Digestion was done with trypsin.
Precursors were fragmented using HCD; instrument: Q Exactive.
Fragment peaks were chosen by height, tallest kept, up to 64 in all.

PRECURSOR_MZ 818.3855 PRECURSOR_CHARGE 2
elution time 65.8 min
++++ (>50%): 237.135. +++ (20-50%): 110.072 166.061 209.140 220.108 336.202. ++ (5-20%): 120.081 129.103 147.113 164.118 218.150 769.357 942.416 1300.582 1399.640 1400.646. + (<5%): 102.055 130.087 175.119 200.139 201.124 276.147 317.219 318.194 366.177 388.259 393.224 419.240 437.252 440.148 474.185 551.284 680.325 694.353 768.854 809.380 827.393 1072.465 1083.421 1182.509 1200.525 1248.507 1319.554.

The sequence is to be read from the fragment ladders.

A neutral mass of 1634.756 Da follows from the precursor at m/z 818.3855 with charge 2+.

Series: y; read from: C-terminus; start: water plus a proton (19.018):
y1 147.113: +128.095 = K
y2 218.150: +71.037 = A
y3 317.219: +99.069 = V
y4 388.259: +71.040 = A
y5 551.284: +163.025 = M(+31.99)
y6 680.325: +129.041 = E
y7 827.393: +147.068 = F
y8 942.416: +115.023 = D
y? 1300.582: +358.166 = an open gap
y? 1399.640: +99.058 = V
From the end of the y ladder to the whole peptide (MH+): 236.12 = a gap (could be H + V, in either order)

Beginning at a proton (1.007), read the b ions from the N-terminus:
b2 237.135: +236.128 = a gap (could be H + V, in either order)
b3 336.202: +99.067 = V
b4 437.252: +101.050 = T
b6 694.353: +257.101 = a gap (could be A + W, or C(+57.02) + P, or E + Q, in either order)
b7 809.380: +115.027 = D
b? 1248.507: +439.127 = an open gap
b? 1319.554: +71.047 = A
From the final b ion to the full peptide (MH+, water subtracted): 298.20 = an open gap

So far the sequence reads [236.128]VT[257.101]DFEM(diox)AVAK, with masses in place of the unread parts.

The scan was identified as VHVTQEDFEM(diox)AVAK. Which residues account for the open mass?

236.128: VH, 236.127 by calculation
257.101: QE, 257.101 by calculation
Its calculated mass is 1634.761 Da, and the precursor gives 1634.756.

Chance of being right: 90%
Identified fragments:
- 102.055: imm(E)
- 110.072: imm(H)
- 120.081: imm(F)
- 129.103: y_1-H2O
- 130.087: y_1-NH3
- 147.113: y_1
- 200.139: y_2-H2O
- 201.124: y_2-NH3
- 209.140: a_2
- 218.150: y_2
- 237.135: b_2
- 317.219: y_3
- 318.194: b_3-H2O
- 336.202: b_3
- 388.259: y_4
- 419.240: b_4-H2O
- 437.252: b_4
- 440.148: FEM(diox) internal
- 474.185: TQED internal
- 551.284: y_5
- 680.325: y_6
- 694.353: b_6
- 768.854: y_13++
- 809.380: b_7
- 827.393: y_7
- 942.416: y_8
- 1182.509: y_10-NH3
- 1248.507: b_10
- 1300.582: y_11
- 1319.554: b_11
- 1399.640: y_12
- 1400.646: y_12 13C